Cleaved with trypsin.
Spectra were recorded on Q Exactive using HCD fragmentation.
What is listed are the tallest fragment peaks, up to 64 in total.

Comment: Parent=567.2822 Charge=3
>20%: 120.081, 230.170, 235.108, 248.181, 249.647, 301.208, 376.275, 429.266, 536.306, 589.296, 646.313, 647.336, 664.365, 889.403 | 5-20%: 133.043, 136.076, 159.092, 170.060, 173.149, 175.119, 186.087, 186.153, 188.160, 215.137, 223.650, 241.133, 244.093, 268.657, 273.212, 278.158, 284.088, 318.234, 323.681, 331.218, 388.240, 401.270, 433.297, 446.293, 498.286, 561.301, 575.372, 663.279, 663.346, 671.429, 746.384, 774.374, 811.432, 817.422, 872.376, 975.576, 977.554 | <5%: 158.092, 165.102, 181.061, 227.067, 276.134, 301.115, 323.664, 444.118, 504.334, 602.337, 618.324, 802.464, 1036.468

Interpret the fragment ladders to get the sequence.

Precursor m/z 567.2822, charge 3+, neutral mass 1698.825 Da.

y series | from C-terminus | start H2O + H+ (19.018):
y1 376.275: +357.257 = K(+229.16)
y2 536.306: +160.031 = C(+57.02)
y3 664.365: +128.059 = Q
y4 811.432: +147.067 = F
Gap from the last y ion to MH+: 888.40 = a gap, not read here

b series, reading in from the N-terminus, initial value a proton (1.007):
b1 301.208: +300.201 = A with the terminal +229.16
b2 429.266: +128.058 = Q
b3 589.296: +160.030 = C(+57.02)
b4 646.313: +57.017 = G
b5 774.374: +128.061 = Q
b6 889.403: +115.029 = D
b7 1036.468: +147.065 = F
MH+ minus water minus the last b ion: 645.35 = a gap, not read here

The peptide (+229.16)-AQC(+57.02)GQDFQC(+57.02)K(+229.16) is the match, with a theoretical mass of 1698.822 Da.

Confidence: 0.99
Assigned peaks: F immonium = 120.081; C(cam) immonium = 133.043; int. GQ-CO = 158.092; int. GQ = 186.087; whole tag = 230.170; int. QD = 244.093; y2++ = 268.657; a1 = 273.212; int. FQ = 276.134; int. GQD = 301.115; b1 = 301.208; y1 = 376.275; a2 = 401.270; b2 = 429.266; y2 = 536.306; a3 = 561.301; b3 = 589.296; a4 = 618.324; b4 = 646.313; y3-NH3 = 647.336; y3 = 664.365; a5 = 746.384; b5 = 774.374; y4 = 811.432; b6-NH3 = 872.376; b6 = 889.403; b7 = 1036.468